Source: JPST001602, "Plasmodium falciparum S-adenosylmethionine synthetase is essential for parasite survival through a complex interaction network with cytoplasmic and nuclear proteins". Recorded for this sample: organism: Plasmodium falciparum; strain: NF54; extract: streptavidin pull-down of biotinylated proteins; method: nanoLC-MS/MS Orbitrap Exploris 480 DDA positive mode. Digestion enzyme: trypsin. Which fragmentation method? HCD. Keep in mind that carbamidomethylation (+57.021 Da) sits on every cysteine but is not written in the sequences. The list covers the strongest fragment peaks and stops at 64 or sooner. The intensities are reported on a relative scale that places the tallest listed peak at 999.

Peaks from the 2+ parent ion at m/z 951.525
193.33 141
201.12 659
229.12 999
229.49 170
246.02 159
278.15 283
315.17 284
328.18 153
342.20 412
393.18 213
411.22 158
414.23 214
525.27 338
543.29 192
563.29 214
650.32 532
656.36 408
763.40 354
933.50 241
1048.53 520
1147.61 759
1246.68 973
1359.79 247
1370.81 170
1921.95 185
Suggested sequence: DLLSNIVVDAVLSVADMK
Posterior probability: 90%
Elemental formula: C83H144N20O28S
Calculated mass: 1901.0180 Da
Matched intensity: 86%
Bonds covered: 12 of 17
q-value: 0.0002
Residues whose order the peaks leave open: D1-L2, S4-N5, A10-V11, V14-A15, M17-K18
Matched peaks:
a2	201.12
b2	229.12
y2	278.15
int(LSN)	315.17
b3	342.20
y3	393.18
b4-H2O	411.22
int(SNIV)	414.23
b5-H2O	525.27
b5	543.29
y5	563.29
y6	650.32
b6	656.36
y7	763.40
y9	933.50
y10	1048.53
y11	1147.61
y12	1246.68